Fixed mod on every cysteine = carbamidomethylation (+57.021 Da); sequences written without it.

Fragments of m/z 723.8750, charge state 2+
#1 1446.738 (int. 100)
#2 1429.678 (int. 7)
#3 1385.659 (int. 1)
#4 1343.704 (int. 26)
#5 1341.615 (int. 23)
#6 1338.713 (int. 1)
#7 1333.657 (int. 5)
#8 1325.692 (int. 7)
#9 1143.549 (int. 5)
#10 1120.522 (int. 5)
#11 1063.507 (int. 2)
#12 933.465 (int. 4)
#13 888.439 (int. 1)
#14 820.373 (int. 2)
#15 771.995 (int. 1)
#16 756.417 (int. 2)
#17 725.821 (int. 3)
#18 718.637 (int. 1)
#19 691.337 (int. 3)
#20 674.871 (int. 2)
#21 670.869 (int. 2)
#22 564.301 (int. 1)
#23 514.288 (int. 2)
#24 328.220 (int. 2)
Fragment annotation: y6 691.337, y7 +E 820.373, y8 +L 933.465, y11 +K[+86.0368]GE 1333.657, b2 +LK[+86.0368] 328.220, b4 +GE 514.288, b6 +LE 756.417, parent 1446.738
Hits:
- LK[+86.0368]GELESSDQVR 40%
Precursor neutral mass: 1445.735 Da

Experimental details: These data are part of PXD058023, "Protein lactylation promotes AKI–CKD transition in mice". The sample under study is from Mus musculus. Conditions of this sample: material: kidney. The peptides come from proteins digested with trypsin. The instrument used was timsTOF Pro. Peaks come from MaxQuant's processed lists, in which most multiply charged fragments are given as 1+.